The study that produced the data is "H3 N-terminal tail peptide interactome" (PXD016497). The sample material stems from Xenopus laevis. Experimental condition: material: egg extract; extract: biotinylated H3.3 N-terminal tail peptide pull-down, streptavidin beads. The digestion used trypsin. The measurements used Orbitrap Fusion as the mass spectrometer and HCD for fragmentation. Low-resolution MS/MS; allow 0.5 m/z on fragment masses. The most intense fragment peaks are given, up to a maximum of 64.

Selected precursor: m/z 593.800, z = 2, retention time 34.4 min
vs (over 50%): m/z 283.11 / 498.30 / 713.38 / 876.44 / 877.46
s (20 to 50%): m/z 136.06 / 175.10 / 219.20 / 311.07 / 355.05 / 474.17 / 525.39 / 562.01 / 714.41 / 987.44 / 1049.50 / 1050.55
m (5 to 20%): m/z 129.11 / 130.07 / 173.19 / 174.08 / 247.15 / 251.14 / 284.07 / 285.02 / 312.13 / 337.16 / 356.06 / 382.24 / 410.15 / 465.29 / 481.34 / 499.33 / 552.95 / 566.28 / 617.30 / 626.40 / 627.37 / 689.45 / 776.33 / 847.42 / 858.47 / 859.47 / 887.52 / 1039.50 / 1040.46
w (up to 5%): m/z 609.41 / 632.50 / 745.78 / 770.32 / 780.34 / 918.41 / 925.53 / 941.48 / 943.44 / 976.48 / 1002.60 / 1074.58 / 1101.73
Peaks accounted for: 136.06 is imm. Y, 175.10 is y1, 283.11 is a2, 311.07 is b2, 474.17 is b3, 481.34 is y4-NH3, 498.30 is y4, 499.33 is y4 M+1, 609.41 is y5-NH3, 626.40 is y5, 627.37 is y5 M+1, 713.38 is y6, 714.41 is y6 M+1, 858.47 is y7-H2O, 876.44 is y7, 877.46 is y7 M+1, 1039.50 is y8, 1040.46 is y8 M+1
Best candidate: M[+15.9949]YYSQPLIR
Reliability: 0.99
PTMs: oxidation on M1
Elemental formula: C54H83N13O15S
Backbone bonds with an ion: 6 of 8
Residues the ladder does not order: P6-I8